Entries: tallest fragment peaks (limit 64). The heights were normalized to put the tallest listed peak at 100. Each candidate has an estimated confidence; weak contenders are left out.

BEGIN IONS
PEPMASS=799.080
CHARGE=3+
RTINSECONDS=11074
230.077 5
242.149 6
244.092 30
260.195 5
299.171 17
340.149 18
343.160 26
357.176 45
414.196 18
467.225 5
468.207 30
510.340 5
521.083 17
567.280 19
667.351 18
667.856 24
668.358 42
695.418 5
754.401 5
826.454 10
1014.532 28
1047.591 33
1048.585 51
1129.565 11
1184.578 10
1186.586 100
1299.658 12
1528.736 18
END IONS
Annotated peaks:
  260.195 y2
  510.340 y4
  695.418 y6
  826.454 y7
  1014.532 y9
  1129.565 y10
  1186.586 y11
  1299.658 y12
  1528.736 y14
  244.092 b2
  357.176 b3
  754.401 b7
  340.149 b3-NH3
  467.225 b4-H2O
  468.207 b4-NH3
  567.280 b5-NH3
  230.077 int. ND
  242.149 int. LQ
  299.171 int. AIN
  343.160 int. IND
  414.196 int. AIND
Peptide: QDLQVVAINDLGDSTMNAHLLK, probability 99%
Modified residues: none
Molecular formula: C102H171N29O35S
Bond coverage: 12 of 21

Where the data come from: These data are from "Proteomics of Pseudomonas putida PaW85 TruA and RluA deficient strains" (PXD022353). Biological source: Pseudomonas putida KT2440. Sample conditions: strain: PaW85 (KT2440 isogenic); material: whole cells; genotype: wild type; medium: M9 glucose + casamino acids; time: mid-log phase. Protease for the digest: trypsin. Instrument used: LTQ Orbitrap XL.